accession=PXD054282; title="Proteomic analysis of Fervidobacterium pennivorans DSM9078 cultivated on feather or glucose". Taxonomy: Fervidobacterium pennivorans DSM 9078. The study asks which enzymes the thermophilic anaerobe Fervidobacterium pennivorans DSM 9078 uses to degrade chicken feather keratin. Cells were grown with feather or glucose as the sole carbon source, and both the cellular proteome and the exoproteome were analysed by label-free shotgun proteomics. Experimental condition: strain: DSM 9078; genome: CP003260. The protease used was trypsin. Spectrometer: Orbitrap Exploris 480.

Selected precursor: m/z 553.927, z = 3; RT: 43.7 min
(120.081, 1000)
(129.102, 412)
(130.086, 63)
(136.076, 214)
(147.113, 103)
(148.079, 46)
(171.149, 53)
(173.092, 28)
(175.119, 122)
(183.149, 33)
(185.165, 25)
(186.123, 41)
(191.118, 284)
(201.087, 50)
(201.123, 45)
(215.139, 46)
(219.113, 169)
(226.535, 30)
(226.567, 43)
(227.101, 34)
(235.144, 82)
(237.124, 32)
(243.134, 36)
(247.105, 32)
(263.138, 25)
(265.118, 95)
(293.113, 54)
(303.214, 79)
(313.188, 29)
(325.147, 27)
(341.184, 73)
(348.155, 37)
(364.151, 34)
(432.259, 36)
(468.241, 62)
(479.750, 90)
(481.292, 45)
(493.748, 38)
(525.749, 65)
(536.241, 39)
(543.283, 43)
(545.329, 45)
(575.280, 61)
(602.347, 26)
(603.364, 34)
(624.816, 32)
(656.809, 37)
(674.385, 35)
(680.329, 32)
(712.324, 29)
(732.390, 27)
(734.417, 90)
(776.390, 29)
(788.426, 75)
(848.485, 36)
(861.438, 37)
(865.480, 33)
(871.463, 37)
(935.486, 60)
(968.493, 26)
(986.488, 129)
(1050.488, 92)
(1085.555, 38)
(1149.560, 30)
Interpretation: FAEYVDM(+15.99)NELEKR
Reliability: almost certain
Chemical formula: C72H110N18O25S
Calculated monoisotopic mass: 1658.7610 Da
Intensity explained: 64%
Cleavages seen: 10 of 12
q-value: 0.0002
Organism: Fervidobacterium pennivorans
Measured neutral mass: 1658.759 Da
Marked peaks:
120.081 immonium F
136.076 immonium Y
173.092 int. AE-CO
175.119 y1
191.118 a2
201.087 int. AE
215.139 int. EL-CO
219.113 b2
235.144 int. YV-CO
243.134 int. EL
263.138 int. YV
265.118 int. EY-CO
293.113 int. EY
303.214 y2
348.155 b3
364.151 int. AEY
432.259 y3
468.241 y7²⁺
493.748 y8-CH4SO²⁺
525.749 y8²⁺
543.283 y9-CH4SO²⁺
575.280 y9²⁺
624.816 y10-CH4SO²⁺
656.809 y10²⁺
674.385 y5
712.324 y11-H2O²⁺
788.426 y6
871.463 y7-CH4SO
986.488 y8-CH4SO
1050.488 y8
1085.555 y9-CH4SO
1149.560 y9